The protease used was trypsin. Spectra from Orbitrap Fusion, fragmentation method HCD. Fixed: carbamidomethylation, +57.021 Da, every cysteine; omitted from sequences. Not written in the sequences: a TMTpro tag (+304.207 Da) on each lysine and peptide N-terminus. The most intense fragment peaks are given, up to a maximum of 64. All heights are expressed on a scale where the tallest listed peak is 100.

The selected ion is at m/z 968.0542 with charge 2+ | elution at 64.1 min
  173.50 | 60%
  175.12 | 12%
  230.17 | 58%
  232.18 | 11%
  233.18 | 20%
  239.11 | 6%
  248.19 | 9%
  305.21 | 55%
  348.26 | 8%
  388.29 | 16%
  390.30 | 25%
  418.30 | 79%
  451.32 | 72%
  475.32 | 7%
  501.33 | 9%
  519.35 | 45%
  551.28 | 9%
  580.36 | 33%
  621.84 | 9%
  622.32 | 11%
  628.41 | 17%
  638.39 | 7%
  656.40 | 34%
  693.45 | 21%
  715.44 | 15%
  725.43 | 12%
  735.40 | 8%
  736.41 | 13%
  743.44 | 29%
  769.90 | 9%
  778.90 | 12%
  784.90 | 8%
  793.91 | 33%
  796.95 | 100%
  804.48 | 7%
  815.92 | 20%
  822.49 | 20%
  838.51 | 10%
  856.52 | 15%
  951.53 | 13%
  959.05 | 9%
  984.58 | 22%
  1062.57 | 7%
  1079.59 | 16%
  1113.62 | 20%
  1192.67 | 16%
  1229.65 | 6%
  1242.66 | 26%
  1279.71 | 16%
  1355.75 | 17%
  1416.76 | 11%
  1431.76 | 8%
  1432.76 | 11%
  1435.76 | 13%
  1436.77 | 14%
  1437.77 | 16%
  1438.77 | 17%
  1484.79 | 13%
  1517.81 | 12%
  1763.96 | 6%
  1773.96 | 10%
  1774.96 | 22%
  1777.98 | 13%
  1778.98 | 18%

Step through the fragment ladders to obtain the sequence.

Precursor (2+) at m/z 968.0542: neutral mass 1934.094 Da.

y series from the C-terminal end, starting value H2O + H+ (19.018):
y1 451.32: +432.30 = K(+304.21)
y2 580.36: +129.04 = E
y3 693.45: +113.09 = L/I
y4 822.49: +129.04 = E
y5 951.53: +129.04 = E
y6 1079.59: +128.06 = Q
y7 1192.67: +113.08 = L/I
y8 1279.71: +87.04 = S
y9 1416.76: +137.05 = H
y10 1517.81: +101.05 = T
From the last y ion to the whole peptide (MH+): 417.29 = L/I with the terminal +304.21

Start at 1.007 (a proton) and follow the b series from the N-terminus:
b1 418.30: +417.29 = L/I with the terminal +304.21
b2 519.35: +101.05 = T
b3 656.40: +137.05 = H
b4 743.44: +87.04 = S
b5 856.52: +113.08 = L/I
b6 984.58: +128.06 = Q
b7 1113.62: +129.04 = E
b8 1242.66: +129.04 = E
b9 1355.75: +113.09 = L/I
b10 1484.79: +129.04 = E
Difference between MH+ less water and the last b ion: 432.30 = K(+304.21)

Match = LTHSLQEELEK, mass (calc.) = 1934.097 Da. The mass differences alone cannot distinguish L from I.

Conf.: high
Peak annotations: 239.11 -> internal TH, 305.21 -> cleaved tag, 390.30 -> a1, 418.30 -> b1, 451.32 -> y1, 501.33 -> b2-H2O, 519.35 -> b2, 580.36 -> y2, 621.84 -> b8++, 628.41 -> a3, 638.39 -> b3-H2O, 656.40 -> b3, 693.45 -> y3, 715.44 -> a4, 725.43 -> b4-H2O, 743.44 -> b4, 804.48 -> y4-H2O, 822.49 -> y4, 838.51 -> b5-H2O, 856.52 -> b5, 951.53 -> y5, 959.05 -> precursor-H2O++, 984.58 -> b6, 1062.57 -> y6-NH3, 1079.59 -> y6, 1113.62 -> b7, 1192.67 -> y7, 1242.66 -> b8, 1279.71 -> y8, 1355.75 -> b9, 1416.76 -> y9, 1484.79 -> b10, 1517.81 -> y10